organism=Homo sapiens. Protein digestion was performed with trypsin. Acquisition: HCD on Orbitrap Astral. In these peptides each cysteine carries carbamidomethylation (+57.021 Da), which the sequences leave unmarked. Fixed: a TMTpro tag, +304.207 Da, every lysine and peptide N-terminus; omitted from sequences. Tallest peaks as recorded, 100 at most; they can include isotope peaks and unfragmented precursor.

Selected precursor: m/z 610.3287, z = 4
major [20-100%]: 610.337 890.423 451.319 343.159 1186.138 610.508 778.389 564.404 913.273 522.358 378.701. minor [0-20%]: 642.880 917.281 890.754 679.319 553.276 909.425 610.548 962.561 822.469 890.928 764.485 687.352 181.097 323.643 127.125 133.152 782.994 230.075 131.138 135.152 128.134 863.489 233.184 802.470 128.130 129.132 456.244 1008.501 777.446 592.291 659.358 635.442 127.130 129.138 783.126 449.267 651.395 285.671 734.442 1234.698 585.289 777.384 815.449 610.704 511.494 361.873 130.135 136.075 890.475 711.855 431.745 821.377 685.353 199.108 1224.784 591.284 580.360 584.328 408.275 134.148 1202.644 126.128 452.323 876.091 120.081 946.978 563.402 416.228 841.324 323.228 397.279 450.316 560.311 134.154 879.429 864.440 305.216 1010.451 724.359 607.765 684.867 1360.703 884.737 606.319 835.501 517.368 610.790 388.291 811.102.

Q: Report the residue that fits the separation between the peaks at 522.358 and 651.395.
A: The observed gap, 129.037, agrees with the residue mass of glutamate (E), 129.043.

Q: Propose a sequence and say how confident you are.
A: DGDSVMVLPTIPEEEAK
Probability correct: 0.99

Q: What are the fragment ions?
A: 126.128: reporter; 127.125: reporter; 127.130: reporter; 128.130: reporter; 128.134: reporter; 129.132: reporter; 129.138: reporter; 130.135: reporter; 131.138: reporter; 133.152: reporter; 134.148: reporter; 134.154: reporter; 135.152: reporter; 305.216: intact tag; 449.267: a2; 451.319: y1; 452.323: y1 isotope; 522.358: y2; 560.311: y7 2+; 592.291: b3; 651.395: y3; 659.358: y9 2+; 679.319: b4; 778.389: b5; 909.425: b6; 1008.501: b7; 1202.644: y8-H2O

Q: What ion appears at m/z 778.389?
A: The ion at m/z 778.389 is b5, corresponding to the first 5 residues (DGDSV), charge 1+.